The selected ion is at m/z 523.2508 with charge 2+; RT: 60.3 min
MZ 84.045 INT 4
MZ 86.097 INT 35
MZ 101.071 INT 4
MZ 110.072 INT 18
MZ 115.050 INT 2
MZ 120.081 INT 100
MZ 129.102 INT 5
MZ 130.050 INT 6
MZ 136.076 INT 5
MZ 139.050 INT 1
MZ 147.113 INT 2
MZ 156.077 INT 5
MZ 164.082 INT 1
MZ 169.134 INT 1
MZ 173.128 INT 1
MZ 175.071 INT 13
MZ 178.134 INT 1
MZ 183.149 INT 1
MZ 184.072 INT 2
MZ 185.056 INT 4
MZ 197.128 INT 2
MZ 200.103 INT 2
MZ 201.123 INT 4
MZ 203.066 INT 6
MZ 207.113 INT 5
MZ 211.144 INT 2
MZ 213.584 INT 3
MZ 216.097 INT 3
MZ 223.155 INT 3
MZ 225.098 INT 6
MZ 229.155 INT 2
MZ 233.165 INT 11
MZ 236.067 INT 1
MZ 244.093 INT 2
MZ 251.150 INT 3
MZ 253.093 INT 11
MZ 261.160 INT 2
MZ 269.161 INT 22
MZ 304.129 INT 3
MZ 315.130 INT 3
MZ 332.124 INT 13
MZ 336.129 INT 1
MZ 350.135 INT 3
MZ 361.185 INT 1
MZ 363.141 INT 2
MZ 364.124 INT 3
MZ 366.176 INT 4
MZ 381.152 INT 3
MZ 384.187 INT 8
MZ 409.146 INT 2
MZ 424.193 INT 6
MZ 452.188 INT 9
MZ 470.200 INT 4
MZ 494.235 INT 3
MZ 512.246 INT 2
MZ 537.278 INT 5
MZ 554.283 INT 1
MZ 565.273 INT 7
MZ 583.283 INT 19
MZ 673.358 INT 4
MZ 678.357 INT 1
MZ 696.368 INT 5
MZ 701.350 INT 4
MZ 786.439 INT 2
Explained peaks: immonium Q-NH3 84.045; immonium L/I 86.097; immonium Q 101.071; immonium H 110.072; immonium F 120.081; a2 175.071; b2-H2O 185.056; internal-AQ 200.103; b2 203.066; internal-QD-CO 216.097; internal-DH-CO 225.098; internal-FI-CO 233.165; internal-QD 244.093; y2-H2O 251.150; internal-DH 253.093; internal-FI 261.160; y2 269.161; internal-AQD 315.130; b3-H2O 332.124; b3 350.135; y3-H2O 366.176; internal-QDH 381.152; y3 384.187; internal-AQDH 452.188; y4-H2O 494.235; y4 512.246; y5-H2O 565.273; y5 583.283; y6-H2O 678.357; y6 696.368
Rank 1: DSFIAQDHI
Certainty: high, 99%
Formula: C46H68N12O16
Calculated monoisotopic mass: 1044.4876 Da
Share of listed intensity explained: 77%
Backbone bonds with an ion: 6 of 8
Protein match: Heat shock protein 104 (HSP104, P31539)
Species: Saccharomyces cerevisiae
Observed mass: 1044.487 Da
Order not fixed by the main ion series: D1-S2, H8-I9

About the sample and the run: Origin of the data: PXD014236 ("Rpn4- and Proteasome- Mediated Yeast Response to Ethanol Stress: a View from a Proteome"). This one is from Saccharomyces cerevisiae. Recorded for this sample: medium: YPD. Enzyme used for proteolysis: trypsin. MS/MS acquired on Q Exactive HF.